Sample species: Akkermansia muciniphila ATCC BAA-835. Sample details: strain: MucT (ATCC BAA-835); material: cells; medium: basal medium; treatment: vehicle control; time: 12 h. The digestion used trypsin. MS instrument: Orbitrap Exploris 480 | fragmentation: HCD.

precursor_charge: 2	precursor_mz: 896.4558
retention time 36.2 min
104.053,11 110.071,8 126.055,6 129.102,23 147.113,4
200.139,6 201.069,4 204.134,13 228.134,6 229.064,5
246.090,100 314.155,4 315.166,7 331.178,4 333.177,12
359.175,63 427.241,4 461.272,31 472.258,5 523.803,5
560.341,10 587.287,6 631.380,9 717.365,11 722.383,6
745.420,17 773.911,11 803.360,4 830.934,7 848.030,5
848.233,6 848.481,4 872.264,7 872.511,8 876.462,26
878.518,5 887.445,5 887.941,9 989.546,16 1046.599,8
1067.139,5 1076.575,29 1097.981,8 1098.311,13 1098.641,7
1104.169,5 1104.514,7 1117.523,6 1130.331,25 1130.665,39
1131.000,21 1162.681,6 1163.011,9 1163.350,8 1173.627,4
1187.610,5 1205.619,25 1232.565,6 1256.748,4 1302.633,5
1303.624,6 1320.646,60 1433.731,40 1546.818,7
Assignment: MAGVIERNGSWTAIMR (confidence 90%)
Modifications: none
Molecular formula: C76H126N24O22S2
Calculated monoisotopic mass: 1790.8920 Da
Cleavages seen: 4 of 15
Measured neutral mass: 1790.897 Da
Explained peaks: 104.053 = immonium M | 228.134 = internal-AGV | 331.178 = a4 | 359.175 = b4 | 472.258 = b5 | 717.365 = y12 2+ | 830.934 = y15 2+ | 887.445 = p-H2O 2+ | 887.941 = p-NH3 2+ | 1302.633 = b12 | 1303.624 = y11-NH3 | 1320.646 = y11 | 1433.731 = y12